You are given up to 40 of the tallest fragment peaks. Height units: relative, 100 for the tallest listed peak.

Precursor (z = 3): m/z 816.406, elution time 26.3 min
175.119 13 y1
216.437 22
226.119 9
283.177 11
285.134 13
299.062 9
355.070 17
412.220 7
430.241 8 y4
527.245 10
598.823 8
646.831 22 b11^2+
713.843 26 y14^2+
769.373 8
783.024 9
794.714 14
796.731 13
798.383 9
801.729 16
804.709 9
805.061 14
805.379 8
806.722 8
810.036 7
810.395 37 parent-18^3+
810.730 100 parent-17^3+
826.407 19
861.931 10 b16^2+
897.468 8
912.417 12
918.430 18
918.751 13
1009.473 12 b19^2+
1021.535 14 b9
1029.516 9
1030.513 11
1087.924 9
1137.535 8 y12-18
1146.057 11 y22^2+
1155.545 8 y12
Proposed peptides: {"RIYTTALSDRDQAGSSTGHPASR": "90%"}
Formula: C100H163N35O37; Calculated monoisotopic mass: 2446.1949 Da; Intensity explained: 46%; Backbone bonds with an ion: 6 of 22; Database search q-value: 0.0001; From protein: E3 ubiquitin-protein ligase MYCBP2 (Mycbp2, Q7TPH6); Residues: 79-101; Taxon: Mus musculus; Measured neutral mass: 2446.196 Da; Residues the ladder does not order: I2-D9, R10-D11, Q12-S16, T17-H19, P20-S22

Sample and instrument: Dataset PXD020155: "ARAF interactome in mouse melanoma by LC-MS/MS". Source species: Mus musculus. The sample: strain: NRAS-mutated mouse melanoma cells; material: cultured melanoma cells; medium: HAM F-12 with 10% fetal bovine serum; extract: anti-ARAF immunoprecipitation, on-bead tryptic digest. Proteins were digested with trypsin. Fragment spectra were generated by HCD and measured on Q Exactive HF-X.